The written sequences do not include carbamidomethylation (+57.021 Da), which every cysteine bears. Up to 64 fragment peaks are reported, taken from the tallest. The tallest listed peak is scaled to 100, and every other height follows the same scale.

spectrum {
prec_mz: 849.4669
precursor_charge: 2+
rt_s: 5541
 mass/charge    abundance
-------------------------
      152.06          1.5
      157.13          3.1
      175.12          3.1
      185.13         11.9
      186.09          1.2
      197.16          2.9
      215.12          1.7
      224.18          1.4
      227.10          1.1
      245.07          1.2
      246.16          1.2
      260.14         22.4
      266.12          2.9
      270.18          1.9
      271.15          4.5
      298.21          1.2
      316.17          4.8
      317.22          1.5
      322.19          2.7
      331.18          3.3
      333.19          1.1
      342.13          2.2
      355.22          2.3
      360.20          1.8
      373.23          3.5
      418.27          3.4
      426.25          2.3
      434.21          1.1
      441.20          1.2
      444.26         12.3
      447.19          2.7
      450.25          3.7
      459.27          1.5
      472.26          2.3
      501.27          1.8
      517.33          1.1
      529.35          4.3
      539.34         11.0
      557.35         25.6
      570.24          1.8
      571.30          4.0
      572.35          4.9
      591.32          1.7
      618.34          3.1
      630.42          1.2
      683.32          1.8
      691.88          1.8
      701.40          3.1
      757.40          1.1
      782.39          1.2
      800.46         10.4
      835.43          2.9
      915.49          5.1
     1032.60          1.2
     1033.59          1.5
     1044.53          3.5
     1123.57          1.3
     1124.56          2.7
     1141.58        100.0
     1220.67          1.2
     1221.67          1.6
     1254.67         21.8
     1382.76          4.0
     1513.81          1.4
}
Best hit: IAMKLPEDVELVNAR
ID confidence: near certain
Not ruled out: none in contention
Molecular formula: C74H128N20O23S; Error: +0.6 ppm; Intensity explained: 83%; Cleavages seen: 13 of 14; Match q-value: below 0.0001; From protein: DNA gyrase subunit A (gyrA, Q5LRS4); Taxon: Ruegeria pomeroyi; Neutral mass: 1696.919 Da; Order not shown by the fragments: I1-A2
Fragment annotation: y10 (1141.58), b5 (557.35), int(MK) (260.14), y11 (1254.67), b4 (444.26), b2 (185.13), b5-H2O (539.34), y7 (800.46), y8 (915.49), y5 (572.35), b3 (316.17), a5 (529.35), y12 (1382.76), y10^2 (571.30), int(MKL) (373.23), y9 (1044.53), int(AMK) (331.18), y6 (701.40), y1 (175.12), a2 (157.13), y10-NH3 (1124.56), b4-H2O (426.25), int(PED) (342.13), y12^2 (691.88), y3 (360.20), int(PEDVE) (570.24), y4 (459.27), y13 (1513.81), y10-H2O (1123.57), int(NA) (186.09), int(PEDV) (441.20), y2 (246.16), int(ED) (245.07), int(PE) (227.10), y13^2 (757.40)

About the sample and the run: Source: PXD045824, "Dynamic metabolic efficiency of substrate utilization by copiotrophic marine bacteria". Organisms in this study: Alteromonas macleodii and Ruegeria pomeroyi DSS-3. Cleavage enzyme: trypsin. MS instrument: Orbitrap Fusion.